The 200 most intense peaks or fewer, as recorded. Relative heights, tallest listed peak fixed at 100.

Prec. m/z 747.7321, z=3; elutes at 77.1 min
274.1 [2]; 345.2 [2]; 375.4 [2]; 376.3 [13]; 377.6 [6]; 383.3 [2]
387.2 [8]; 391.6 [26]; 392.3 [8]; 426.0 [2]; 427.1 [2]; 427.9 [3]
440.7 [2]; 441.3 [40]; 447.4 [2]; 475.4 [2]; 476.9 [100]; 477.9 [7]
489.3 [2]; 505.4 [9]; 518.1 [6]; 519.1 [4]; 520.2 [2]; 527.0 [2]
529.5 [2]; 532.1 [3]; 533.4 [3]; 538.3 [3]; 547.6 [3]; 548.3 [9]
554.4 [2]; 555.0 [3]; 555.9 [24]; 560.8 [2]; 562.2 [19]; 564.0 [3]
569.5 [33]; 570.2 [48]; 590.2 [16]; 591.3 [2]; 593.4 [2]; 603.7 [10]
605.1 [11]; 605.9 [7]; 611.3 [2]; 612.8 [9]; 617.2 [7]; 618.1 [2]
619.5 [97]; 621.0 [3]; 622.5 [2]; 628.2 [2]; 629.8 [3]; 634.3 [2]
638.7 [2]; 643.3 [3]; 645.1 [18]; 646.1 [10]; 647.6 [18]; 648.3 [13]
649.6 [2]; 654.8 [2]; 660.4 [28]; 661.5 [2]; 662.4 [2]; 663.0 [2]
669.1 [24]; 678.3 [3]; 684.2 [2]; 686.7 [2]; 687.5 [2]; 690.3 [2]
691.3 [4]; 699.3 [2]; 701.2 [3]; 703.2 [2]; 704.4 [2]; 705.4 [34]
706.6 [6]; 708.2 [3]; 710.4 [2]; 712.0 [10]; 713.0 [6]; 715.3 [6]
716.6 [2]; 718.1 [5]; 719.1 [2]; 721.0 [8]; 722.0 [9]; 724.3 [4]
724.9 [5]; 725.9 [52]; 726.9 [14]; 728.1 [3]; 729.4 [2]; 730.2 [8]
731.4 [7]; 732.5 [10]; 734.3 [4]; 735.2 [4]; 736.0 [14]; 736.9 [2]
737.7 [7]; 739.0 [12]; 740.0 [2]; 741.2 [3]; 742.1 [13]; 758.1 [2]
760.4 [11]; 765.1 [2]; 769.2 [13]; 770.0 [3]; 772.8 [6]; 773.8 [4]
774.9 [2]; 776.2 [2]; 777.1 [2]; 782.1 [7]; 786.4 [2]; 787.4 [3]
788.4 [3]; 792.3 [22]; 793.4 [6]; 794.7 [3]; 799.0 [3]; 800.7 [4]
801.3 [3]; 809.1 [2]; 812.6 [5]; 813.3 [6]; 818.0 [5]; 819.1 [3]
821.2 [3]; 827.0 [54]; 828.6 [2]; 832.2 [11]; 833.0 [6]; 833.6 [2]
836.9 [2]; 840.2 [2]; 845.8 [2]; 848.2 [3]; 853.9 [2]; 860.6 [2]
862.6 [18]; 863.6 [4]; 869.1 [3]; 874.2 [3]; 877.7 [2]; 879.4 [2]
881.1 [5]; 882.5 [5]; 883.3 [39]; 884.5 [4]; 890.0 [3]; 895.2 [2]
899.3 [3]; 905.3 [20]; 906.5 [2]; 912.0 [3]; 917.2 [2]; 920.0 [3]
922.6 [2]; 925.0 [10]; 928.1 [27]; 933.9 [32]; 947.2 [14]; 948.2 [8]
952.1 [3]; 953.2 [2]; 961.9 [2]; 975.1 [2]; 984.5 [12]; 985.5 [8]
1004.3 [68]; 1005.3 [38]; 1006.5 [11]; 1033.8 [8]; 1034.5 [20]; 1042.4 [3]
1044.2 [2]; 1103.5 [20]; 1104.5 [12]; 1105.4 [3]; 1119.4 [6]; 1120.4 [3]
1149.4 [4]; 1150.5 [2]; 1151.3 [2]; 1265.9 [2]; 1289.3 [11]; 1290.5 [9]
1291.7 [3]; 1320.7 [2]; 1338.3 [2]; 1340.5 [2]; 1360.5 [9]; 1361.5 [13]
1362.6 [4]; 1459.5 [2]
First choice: [+229.1629]-GNMLHVAWVGDSQVMLVR
Probability correct: 0.99
PTMs: a TMT 6/10/11-plex tag on the N-terminus | Precursor mass error: -0.7 ppm | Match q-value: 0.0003 | Source protein: Protein phosphatase 1E (Ppm1e, Q80TL0) | Residues: 336-353 | Neutral mass: 2240.174 Da | Residues the ladder does not order: G1-M3, L4-H5, S12-V14
Marked peaks:
y3: 387.2
y7: 832.2
y8: 947.2
y9: 1004.3
y10: 1103.5
y11: 1289.3
y12: 1360.5
b3: 532.1
b5(2+): 391.6
b6(2+): 441.3
b7(2+): 476.9
b8(2+): 570.2
b9(2+): 619.5
b10(2+): 647.6
b11(2+): 705.4
b14(2+): 862.6
b15(2+): 928.1
b16(2+): 984.5
b17(2+): 1034.5
b4 or y11(2+): 645.1
y8 iso1: 948.2
y9 iso1: 1005.3
y10 iso1: 1104.5
y11 iso1: 1290.5

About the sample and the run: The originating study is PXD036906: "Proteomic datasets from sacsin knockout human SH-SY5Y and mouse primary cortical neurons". Sample source (organism): Mus musculus. Digestion enzyme: trypsin. MS/MS fragmentation: CID. Fragment masses are of low resolution, good to about 0.5 m/z.